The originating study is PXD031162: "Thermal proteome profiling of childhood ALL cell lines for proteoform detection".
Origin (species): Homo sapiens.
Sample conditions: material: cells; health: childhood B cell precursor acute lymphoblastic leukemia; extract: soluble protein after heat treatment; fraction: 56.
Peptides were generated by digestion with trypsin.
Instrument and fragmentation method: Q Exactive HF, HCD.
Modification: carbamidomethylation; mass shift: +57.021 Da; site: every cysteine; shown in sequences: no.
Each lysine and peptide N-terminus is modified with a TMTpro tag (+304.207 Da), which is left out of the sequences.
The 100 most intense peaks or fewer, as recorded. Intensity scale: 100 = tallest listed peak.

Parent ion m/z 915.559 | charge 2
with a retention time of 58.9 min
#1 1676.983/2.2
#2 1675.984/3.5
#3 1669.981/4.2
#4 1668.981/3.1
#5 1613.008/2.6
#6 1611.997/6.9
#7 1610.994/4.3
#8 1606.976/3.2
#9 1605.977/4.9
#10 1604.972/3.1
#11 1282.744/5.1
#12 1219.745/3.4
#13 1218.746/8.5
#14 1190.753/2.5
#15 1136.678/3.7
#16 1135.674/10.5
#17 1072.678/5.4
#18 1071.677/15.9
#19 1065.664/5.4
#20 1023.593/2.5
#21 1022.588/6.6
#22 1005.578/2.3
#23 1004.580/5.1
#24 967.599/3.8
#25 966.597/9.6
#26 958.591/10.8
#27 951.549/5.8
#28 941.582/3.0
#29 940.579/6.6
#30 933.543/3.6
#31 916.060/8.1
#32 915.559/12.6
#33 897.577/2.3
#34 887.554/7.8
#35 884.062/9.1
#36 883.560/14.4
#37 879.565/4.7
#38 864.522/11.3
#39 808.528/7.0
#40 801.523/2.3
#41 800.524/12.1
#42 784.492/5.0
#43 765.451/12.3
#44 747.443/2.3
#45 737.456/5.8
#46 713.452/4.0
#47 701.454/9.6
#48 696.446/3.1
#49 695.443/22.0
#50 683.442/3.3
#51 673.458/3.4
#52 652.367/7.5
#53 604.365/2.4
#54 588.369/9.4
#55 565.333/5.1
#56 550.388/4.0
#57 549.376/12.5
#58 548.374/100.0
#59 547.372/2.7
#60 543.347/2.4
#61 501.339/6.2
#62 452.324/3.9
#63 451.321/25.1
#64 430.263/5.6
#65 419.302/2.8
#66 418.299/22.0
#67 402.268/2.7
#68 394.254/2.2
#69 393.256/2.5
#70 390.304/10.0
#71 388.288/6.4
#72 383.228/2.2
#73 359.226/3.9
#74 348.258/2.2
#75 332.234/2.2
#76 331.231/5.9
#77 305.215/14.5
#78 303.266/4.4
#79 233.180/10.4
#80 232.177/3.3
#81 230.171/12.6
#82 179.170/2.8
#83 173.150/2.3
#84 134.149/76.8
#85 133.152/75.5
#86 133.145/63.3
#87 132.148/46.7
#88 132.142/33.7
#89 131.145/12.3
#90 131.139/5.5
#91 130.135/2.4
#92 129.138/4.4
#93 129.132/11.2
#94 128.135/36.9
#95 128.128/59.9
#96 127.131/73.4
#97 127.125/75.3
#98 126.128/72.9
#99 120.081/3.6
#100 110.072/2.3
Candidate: LM[+15.9949]SIVSALFPK (confidence 99%)
Theoretical neutral mass: 1829.0982 Da; Share of listed intensity explained: 88%; Backbone bonds with an ion: 10 of 10; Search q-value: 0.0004; Measured neutral mass: 1829.103 Da; Order not shown by the fragments: none
Fragment annotation:
548.374  y2
134.149  tag reporter
133.152  tag reporter
127.125  tag reporter
127.131  tag reporter
126.128  tag reporter
133.145  tag reporter
128.128  tag reporter
132.148  tag reporter
128.135  tag reporter
132.142  tag reporter
451.321  y1
418.299  b1
695.443  y3
1071.677  b8-CH4SO
305.215  intact tag
883.560  prec-CH4SO++
915.559  prec++
549.376  y2 isotope
765.451  b4
131.145  tag reporter
800.524  b5-CH4SO
864.522  b5
129.132  tag reporter
958.591  b7-CH4SO
1135.674  b8
390.304  a1
701.454  b4-CH4SO
966.597  y6
588.369  b3-CH4SO
884.062  prec-CH4SO++ isotope
1218.746  b9-CH4SO
916.060  prec++ isotope
887.554  b6-CH4SO
652.367  b3
808.528  y4
1022.588  b7
501.339  b2-CH4SO
737.456  a4
951.549  b6
131.139  tag reporter
1065.664  y7
1072.678  b8-CH4SO isotope
1004.580  b7-H2O
565.333  b2
1282.744  b9
879.565  y5
129.138  tag reporter
452.324  y1 isotope
967.599  y6 isotope
1136.678  b8 isotope
933.543  b6-H2O
120.081  Imm-F
1219.745  b9-CH4SO isotope
696.446  y3 isotope
419.302  b1 isotope
1023.593  b7 isotope
130.135  tag reporter
1005.578  b7-H2O isotope
801.523  b5-CH4SO isotope
747.443  b4-H2O